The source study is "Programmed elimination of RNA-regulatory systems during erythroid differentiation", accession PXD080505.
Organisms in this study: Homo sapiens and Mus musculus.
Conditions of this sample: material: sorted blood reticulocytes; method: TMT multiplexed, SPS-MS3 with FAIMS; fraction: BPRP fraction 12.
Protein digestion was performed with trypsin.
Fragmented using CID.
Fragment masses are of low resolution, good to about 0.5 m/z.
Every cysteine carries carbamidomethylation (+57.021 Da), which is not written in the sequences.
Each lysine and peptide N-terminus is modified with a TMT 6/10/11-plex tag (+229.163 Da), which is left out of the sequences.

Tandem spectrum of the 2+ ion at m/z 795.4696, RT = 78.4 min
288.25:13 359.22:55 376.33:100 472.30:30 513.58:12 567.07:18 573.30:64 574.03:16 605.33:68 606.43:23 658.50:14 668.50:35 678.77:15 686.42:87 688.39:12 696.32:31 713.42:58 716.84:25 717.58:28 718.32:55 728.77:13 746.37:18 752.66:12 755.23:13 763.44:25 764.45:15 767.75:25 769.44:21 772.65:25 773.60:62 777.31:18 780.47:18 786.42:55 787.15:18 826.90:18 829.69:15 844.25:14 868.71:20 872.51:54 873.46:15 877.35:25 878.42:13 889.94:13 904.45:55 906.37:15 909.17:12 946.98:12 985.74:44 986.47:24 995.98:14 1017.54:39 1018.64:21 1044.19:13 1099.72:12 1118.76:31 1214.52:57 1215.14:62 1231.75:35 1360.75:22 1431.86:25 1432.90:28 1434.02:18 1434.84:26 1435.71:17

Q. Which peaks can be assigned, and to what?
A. {"b1": 359.22, "y1": 376.33, "b2": 472.30, "b3": 573.30, "y3": 605.33, "y3 M+1": 606.43, "b4-H2O": 668.50, "b4": 686.42, "y4": 718.32, "parent-H2O^2": 786.42, "b5": 872.51, "b5 M+1": 873.46, "y5": 904.45, "b6": 985.74, "y6": 1017.54, "y6 M+1": 1018.64, "b7": 1099.72, "y7": 1118.76, "b8": 1214.52, "y8": 1231.75}

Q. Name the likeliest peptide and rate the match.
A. ELTLWINDK
Match confidence: 99%
Could also be: none close